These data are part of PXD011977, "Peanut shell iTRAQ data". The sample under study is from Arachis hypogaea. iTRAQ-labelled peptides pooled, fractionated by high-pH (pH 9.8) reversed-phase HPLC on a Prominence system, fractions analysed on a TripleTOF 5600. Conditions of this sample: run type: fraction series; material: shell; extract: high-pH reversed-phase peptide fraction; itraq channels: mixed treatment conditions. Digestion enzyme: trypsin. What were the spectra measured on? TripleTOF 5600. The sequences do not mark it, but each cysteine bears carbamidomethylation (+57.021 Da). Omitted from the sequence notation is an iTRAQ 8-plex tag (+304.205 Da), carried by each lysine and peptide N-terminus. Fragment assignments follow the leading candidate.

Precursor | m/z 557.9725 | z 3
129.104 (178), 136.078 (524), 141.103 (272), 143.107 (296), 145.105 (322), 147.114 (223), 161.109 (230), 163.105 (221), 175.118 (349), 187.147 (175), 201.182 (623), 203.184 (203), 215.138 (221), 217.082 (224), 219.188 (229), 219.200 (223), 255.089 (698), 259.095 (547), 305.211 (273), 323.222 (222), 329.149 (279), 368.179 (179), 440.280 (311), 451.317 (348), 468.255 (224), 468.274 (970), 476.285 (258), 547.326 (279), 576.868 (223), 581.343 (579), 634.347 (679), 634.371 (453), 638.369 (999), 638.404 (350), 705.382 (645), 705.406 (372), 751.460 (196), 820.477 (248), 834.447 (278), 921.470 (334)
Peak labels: 175.118 = y1 +R | 476.285 = y4 +STI | 547.326 = y5 +A | 634.347 = y6 +S | 705.382 = y7 +A | 834.447 = y8 +E | 921.470 = y9 +S | 468.274 = b1 +Y | 638.369 = b3 +IG | 751.460 = b4 +L | 820.477 = b5-H2O | 440.280 = a1 | 215.138 = internal TI | 217.082 = internal SE | 136.078 = immonium Y | 305.211 = intact tag
Call: YIGLSEASASTIR
Est. probability: 99%
Chemical formula: C66[13C]7H122N19[15N]O24; Explained intensity: 47%; Bonds covered: 9 of 12